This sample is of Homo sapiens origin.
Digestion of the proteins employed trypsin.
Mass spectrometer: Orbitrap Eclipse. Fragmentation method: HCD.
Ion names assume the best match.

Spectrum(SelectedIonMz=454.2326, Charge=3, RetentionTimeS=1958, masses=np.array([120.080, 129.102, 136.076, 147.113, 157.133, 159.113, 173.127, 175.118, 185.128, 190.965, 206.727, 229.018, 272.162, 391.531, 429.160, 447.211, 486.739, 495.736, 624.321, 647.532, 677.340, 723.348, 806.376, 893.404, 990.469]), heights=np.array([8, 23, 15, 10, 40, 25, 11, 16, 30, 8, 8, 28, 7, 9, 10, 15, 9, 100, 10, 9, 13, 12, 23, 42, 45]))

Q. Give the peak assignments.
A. 175.12 = y1 +R, 677.34 = y5, 806.38 = y6 +E, 893.40 = y7 +S, 447.21 = y7^2, 990.47 = y8 +P, 495.74 = y8^2, 185.13 = b2 +LA, 272.16 = b3 +S, 486.74 = y8-18^2, 157.13 = a2, 429.16 = PSED internal

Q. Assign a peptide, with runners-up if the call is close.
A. LASVPSEDVC[+57.0215]KR (prob. 99%)

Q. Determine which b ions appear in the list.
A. b2 and b3.